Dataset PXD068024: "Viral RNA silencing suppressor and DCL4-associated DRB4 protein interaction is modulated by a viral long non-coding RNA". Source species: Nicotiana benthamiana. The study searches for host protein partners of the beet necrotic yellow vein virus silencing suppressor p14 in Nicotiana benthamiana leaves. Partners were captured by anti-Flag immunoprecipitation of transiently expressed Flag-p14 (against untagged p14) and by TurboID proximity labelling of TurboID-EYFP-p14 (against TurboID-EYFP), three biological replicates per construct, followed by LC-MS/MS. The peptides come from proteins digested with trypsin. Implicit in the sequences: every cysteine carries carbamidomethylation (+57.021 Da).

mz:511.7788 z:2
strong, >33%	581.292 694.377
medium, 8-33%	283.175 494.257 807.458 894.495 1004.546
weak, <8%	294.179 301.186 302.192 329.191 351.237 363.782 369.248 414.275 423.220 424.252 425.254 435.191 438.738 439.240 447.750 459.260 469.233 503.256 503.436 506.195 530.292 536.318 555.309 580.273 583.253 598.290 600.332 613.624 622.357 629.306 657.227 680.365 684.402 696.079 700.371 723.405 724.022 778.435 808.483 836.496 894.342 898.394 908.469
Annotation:
  294.179 y2 +FK
  423.220 y3 +E
  494.257 y4 +A
  581.292 y5 +S
  694.377 y6 +L
  807.458 y7 +I
  894.495 y8 +S
  447.750 y8++
  600.332 b7
  438.738 y8-H2O++
  439.240 y8-NH3++
  424.252 b5-H2O
Matches:
  GASILSAEFK 99%
Elemental formula: C46H75N11O15
Calculated monoisotopic mass: 1021.5444 Da
Cleavages seen: 7 of 9
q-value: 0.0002
Observed mass: 1021.543 Da